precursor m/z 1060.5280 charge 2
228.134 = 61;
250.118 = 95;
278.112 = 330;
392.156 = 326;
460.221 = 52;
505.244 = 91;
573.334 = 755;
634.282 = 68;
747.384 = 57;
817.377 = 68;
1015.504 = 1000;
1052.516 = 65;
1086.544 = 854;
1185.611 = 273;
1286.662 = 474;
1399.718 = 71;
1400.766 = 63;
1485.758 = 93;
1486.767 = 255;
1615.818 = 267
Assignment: NYNIESLTVAPTEDPTLSR (very high, 99%)
Modified residues: none
Formula: C91H146N24O34
Calculated monoisotopic mass: 2119.0433 Da
Error: -0.9 ppm
Bonds covered: 9 of 18
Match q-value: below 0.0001
Protein: Acetolactate synthase small subunit (ilvH, Q9HVA1)
Protein positions: 27-45
Neutral mass: 2119.041 Da
Order not fixed by the main ion series: N1-Y2, S6-L7, P11-D14, P15-R19
Marked peaks: 228.134: NI internal | 250.118: a2 | 278.112: b2 | 392.156: b3 | 505.244: b4 | 573.334: y5 | 634.282: b5 | 817.377: b7-17 | 1015.504: y9 | 1086.544: y10 | 1185.611: y11 | 1286.662: y12 | 1486.767: y14 | 1615.818: y15

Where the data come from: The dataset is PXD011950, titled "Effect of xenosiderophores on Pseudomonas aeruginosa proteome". Organism: Pseudomonas aeruginosa PAO1. The study asks how Pseudomonas aeruginosa changes its proteome when it senses siderophores made by other microbes (xenosiderophores). PAO1 was grown under iron starvation with or without different xenosiderophores, and cell lysates were analysed by shotgun proteomics in biological triplicates. Conditions of this sample: strain: PAO1; material: cell lysate; medium: iron-starvation medium. Cleaved with trypsin. Data were collected on Q Exactive.